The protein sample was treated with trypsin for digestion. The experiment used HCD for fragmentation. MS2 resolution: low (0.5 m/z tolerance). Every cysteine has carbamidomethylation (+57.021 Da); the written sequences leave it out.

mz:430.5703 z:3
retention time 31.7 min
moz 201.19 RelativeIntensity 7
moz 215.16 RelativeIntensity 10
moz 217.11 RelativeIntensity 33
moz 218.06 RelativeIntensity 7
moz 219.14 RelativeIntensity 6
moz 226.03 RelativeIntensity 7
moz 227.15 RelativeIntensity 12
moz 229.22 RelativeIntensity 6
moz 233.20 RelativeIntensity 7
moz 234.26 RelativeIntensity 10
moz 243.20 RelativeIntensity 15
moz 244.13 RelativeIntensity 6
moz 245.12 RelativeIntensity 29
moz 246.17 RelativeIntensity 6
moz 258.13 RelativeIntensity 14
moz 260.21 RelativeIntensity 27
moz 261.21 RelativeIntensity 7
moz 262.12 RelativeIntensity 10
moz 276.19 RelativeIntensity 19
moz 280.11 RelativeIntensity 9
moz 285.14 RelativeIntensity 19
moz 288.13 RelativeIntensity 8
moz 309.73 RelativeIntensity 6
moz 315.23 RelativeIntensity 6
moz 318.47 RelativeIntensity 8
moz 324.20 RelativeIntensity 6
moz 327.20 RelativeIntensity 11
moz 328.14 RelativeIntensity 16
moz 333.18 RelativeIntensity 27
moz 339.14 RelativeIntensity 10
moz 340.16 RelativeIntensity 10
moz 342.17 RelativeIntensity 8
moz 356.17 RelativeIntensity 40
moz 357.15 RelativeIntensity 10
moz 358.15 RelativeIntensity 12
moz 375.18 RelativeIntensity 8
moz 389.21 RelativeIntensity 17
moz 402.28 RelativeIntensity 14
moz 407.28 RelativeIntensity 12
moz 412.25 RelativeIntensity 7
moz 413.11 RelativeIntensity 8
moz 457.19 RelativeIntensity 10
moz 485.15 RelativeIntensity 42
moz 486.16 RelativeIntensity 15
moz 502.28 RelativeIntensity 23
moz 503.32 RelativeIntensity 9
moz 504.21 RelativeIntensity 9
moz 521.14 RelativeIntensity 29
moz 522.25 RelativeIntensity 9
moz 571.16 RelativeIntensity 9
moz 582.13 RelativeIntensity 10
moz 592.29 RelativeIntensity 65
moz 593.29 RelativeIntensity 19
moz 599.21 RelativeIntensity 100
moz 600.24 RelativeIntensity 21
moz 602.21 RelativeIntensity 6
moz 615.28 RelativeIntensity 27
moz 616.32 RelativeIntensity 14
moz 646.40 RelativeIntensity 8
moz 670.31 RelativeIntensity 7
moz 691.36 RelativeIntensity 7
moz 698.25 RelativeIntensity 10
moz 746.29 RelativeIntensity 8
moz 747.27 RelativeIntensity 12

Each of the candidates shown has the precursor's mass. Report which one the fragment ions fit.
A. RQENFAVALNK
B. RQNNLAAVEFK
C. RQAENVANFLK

RQAENVANFLK, listed as C. Count of matched b and y ions: 5 for A, 7 for B and 13 for C.

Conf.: 0.99
Peak assignments:
| m/z | ion |
|---|---|
| 243.20 | b4++ or y2-NH3+ |
| 260.21 | y2+ |
| 285.14 | b2+ |
| 328.14 | a3+ |
| 339.14 | b3-NH3+ |
| 356.17 | b3+ |
| 357.15 | b3+ 13C |
| 389.21 | y3-H2O+ |
| 407.28 | y3+ |
| 457.19 | a4+ |
| 485.15 | b4+ |
| 486.16 | b4+ 13C |
| 521.14 | y4+ |
| 522.25 | y4+ 13C |
| 592.29 | y5+ |
| 593.29 | y5+ 13C |
| 599.21 | b5+ |
| 600.24 | b5+ 13C |
| 691.36 | y6+ |
| 698.25 | b6+ |